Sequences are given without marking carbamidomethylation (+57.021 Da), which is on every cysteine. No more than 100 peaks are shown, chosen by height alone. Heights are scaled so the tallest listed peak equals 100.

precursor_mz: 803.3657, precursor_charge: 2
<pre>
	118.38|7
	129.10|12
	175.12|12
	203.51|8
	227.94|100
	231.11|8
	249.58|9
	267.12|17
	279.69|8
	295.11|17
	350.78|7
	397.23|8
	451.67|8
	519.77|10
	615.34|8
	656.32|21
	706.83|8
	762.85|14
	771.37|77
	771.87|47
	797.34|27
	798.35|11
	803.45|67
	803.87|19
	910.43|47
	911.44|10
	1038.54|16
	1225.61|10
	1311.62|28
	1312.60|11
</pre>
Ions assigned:
- 175.12: y1 +R
- 797.34: y6
- 910.43: y7 +I
- 1038.54: y8 +K
- 519.77: y8^2+
- 1311.62: y11 +SGE
- 656.32: y11^2+
- 295.11: b2 +M[Oxidation]F
- 231.11: b2-CH4SO
- 267.12: a2
- 771.37: p-CH4SO^2+
- 771.87: p-CH4SO^2+ isotope
- 798.35: y6 isotope
- 911.44: y7 isotope
Best hit: M[Oxidation]FSGEKINYTEDR [probable]
Formula: C68H104N18O25S | Matched intensity: 53% | Measured neutral mass: 1604.717 Da

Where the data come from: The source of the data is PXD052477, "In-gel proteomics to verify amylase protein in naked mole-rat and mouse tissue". The study's record names Mus musculus and Heterocephalus glaber. Experimental condition: extract: in-gel tryptic digest. The protein sample was treated with trypsin for digestion. How were the spectra acquired? On Orbitrap Exploris 480, using HCD.